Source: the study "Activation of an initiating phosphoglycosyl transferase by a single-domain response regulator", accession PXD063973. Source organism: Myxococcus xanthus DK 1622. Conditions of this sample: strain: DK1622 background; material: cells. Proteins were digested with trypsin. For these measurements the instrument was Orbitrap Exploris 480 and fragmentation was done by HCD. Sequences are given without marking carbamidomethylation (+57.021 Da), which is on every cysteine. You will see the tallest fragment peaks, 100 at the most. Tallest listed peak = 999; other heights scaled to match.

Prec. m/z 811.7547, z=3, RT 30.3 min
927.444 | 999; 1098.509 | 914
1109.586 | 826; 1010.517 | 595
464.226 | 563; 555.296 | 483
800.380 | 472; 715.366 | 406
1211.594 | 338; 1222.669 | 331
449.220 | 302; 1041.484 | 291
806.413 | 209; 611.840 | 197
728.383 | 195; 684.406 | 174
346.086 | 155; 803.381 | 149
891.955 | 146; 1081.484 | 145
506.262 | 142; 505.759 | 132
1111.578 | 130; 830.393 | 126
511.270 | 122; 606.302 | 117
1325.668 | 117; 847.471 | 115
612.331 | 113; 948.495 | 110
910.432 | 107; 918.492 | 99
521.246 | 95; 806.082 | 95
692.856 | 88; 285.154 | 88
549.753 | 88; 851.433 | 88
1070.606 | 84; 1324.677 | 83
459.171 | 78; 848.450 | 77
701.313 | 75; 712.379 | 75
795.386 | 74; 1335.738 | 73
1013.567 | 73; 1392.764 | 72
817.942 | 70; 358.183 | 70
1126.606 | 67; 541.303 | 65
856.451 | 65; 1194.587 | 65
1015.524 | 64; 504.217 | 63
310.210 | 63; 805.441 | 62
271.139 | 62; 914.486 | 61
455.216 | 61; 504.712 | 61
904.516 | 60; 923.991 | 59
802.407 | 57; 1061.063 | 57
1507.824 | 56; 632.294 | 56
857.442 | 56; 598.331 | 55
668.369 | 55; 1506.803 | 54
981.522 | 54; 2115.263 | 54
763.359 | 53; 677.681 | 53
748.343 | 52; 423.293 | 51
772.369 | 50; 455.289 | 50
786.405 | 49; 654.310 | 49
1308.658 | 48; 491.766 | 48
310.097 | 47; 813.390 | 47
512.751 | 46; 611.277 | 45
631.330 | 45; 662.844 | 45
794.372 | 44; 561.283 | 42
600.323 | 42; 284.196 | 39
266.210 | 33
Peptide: DDDLKNVPIVIIGNPDGFAQHR
Est. probability: 0.99
Other contenders: none
PTMs: none | Elemental formula: C107H169N31O34 | Precursor error: -1.0 ppm | Matched intensity: 72% | Protein match: Response regulator FrzS (frzS, Q1D4U9) | Location: 72-93 | Organism: Myxococcus xanthus | Precursor neutral mass: 2432.242 Da | Stretches of unproven order: G17-F18, A19-R22
Peak assignments: 284.196: internal-IIG, 285.154: internal-IGN, 310.210: internal-VPI, 346.086: b3+, 358.183: y6++, 449.220: b8++, 455.216: y8-H2O++, 459.171: b4+, 464.226: y8++, 505.759: b9++, 506.262: b9++ isotope, 511.270: y4+, 521.246: y9++, 549.753: y10++, 555.296: b10++, 606.302: y11++, 611.840: b11++, 662.844: y12++, 668.369: b12++, 701.313: b6+, 712.379: y13++, 715.366: y6+, 800.380: b7+, 806.082: parent-NH3+++, 806.413: parent-NH3+++ isotope, 830.393: y7+, 851.433: b16-NH3++, 910.432: y8-NH3+, 923.991: y17++, 927.444: y8+, 1010.517: b9+, 1041.484: y9+, 1081.484: y10-NH3+, 1098.509: y10+, 1109.586: b10+, 1194.587: y11-NH3+, 1211.594: y11+, 1222.669: b11+, 1324.677: y12+, 1325.668: y12+ isotope, 1335.738: b12+, 1392.764: b13+, 1506.803: b14+